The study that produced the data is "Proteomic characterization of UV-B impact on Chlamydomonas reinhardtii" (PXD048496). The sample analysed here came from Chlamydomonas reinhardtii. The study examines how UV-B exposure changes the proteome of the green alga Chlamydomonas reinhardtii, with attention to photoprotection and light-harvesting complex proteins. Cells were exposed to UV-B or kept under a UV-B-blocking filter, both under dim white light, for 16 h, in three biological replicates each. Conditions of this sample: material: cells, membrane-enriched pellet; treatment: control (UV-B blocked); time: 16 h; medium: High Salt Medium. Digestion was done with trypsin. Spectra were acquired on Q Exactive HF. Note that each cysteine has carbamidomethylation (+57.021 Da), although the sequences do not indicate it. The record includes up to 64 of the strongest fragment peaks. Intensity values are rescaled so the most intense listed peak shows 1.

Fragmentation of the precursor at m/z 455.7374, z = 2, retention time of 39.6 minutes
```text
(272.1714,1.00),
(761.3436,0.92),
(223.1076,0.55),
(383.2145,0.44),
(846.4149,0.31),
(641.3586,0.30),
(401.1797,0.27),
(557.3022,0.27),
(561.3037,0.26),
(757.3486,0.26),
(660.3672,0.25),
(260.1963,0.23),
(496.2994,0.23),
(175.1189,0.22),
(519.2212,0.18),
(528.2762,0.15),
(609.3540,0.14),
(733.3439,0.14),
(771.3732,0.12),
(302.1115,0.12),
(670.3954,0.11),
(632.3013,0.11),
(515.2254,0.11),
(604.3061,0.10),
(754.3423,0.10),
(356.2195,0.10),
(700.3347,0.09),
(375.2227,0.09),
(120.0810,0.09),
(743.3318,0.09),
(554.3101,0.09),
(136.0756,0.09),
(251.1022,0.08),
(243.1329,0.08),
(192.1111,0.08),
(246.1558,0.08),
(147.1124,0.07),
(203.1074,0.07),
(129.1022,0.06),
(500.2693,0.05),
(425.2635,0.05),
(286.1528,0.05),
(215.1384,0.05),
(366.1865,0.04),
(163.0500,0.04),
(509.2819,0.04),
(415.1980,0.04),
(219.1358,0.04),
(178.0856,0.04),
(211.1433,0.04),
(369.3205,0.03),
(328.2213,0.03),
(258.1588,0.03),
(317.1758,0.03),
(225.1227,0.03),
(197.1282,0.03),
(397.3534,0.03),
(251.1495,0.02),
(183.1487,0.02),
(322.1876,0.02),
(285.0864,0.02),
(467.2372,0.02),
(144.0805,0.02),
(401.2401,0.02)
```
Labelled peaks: a2 at 223.1076, y4 at 561.3037, y5 at 660.3672, y2 at 260.1963, y3 at 375.2227, immonium Y at 136.0756, b2 at 251.1022, y1 at 147.1124, y1-H2O at 129.1022
Possible identities:
1. SYVWDLK: 0.98
Modifications: none; Theoretical neutral mass: 909.4596 Da; Precursor error: +0.7 ppm; Cleavages seen: 5 of 6; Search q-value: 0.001; Neutral mass: 909.460 Da; Stretches of unproven order: S1-Y2